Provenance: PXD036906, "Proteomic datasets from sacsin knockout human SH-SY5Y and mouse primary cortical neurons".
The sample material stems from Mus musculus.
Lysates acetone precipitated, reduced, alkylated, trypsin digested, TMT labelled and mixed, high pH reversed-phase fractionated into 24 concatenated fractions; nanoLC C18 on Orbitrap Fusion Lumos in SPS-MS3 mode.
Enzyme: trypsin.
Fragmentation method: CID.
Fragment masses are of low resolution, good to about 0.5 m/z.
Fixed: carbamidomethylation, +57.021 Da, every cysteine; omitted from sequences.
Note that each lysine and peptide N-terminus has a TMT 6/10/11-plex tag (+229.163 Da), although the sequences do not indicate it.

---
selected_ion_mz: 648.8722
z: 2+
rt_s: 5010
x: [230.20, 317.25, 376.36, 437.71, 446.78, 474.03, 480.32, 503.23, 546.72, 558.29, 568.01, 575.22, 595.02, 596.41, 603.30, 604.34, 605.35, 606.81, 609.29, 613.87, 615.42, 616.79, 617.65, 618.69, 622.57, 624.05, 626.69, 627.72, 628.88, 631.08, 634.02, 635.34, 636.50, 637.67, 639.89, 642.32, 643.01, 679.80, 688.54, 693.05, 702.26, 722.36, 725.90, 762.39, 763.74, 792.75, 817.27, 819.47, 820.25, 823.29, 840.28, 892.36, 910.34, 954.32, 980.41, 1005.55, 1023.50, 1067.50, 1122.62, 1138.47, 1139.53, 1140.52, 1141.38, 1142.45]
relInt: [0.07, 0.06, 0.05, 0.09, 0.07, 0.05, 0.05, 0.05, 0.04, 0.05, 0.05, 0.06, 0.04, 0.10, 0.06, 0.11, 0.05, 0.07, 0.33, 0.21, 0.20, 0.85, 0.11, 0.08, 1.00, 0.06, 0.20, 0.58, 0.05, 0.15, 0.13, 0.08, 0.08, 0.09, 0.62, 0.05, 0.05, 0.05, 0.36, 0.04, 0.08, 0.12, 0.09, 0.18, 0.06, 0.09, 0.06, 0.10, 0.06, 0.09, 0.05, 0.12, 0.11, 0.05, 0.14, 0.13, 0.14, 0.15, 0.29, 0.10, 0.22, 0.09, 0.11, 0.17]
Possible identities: {"SYEITSLVR": "99%"}
Chemical formula: C55[13C]4H98N13[15N]O18; Monoisotopic mass: 1295.7288 Da; Error: +0.8 ppm; Bond coverage: 8 of 8; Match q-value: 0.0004; Order not shown by the fragments: none
Identified fragments:
ion	m/z
b1	317.25
b2	480.32
y5-NH3	558.29
y5	575.22
b3	609.29
parent-H2O²⁺	639.89
y6	688.54
b4	722.36
b5	823.29
b6-H2O	892.36
b6	910.34
y8	980.41
b7-H2O	1005.55
b7	1023.50
b8	1122.62